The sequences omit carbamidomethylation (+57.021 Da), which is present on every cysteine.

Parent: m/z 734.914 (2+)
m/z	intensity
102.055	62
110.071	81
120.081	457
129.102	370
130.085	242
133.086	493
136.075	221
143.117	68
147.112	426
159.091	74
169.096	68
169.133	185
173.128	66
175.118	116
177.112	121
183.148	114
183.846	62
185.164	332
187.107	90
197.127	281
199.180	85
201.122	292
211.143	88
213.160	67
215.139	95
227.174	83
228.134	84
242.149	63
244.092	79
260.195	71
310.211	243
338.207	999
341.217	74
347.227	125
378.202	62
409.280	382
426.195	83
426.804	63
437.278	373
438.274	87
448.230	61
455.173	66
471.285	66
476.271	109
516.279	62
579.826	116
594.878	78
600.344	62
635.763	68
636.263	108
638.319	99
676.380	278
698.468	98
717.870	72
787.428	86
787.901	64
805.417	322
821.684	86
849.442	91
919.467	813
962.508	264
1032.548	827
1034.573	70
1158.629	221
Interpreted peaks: y1 +K at 147.112; y2 +I at 260.195; y3 +S at 347.227; y4 +E at 476.271; y6 +SI at 676.380; y7 +E at 805.417; y8 +N at 919.467; y9 +I at 1032.548; b3 +(-17.03)-QLL at 338.207; b4 +V at 437.278; y1-H2O at 129.102; y1-NH3 at 130.085; y7-H2O at 787.428; a2 at 197.127; a3 at 310.211; a4 at 409.280; int. SI-CO at 173.128; int. LV-CO at 185.164; int. LL-CO at 199.180; int. SI at 201.122; int. LV at 213.160; int. LL at 227.174; int. IN at 228.134; int. NE at 244.092; immonium E at 102.055
Plausible peptides:
1) (-17.03)-QLLVINESIESIK (confidence 99%)
Mods: cyclisation to pyroglutamate on the N-terminus; Formula: C66H113N15O22; Theoretical neutral mass: 1467.8185 Da; Bonds covered: 9 of 12; Protein's organism: Homo sapiens; Stretches of unproven order: Q1-L3, S8-I9

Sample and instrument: The analysed material came from Homo sapiens. The sample: material: colorectal tissue, microdissected cells (FFPE); clinical group: adenoma. Digestion was done with trypsin. Frag. method: HCD.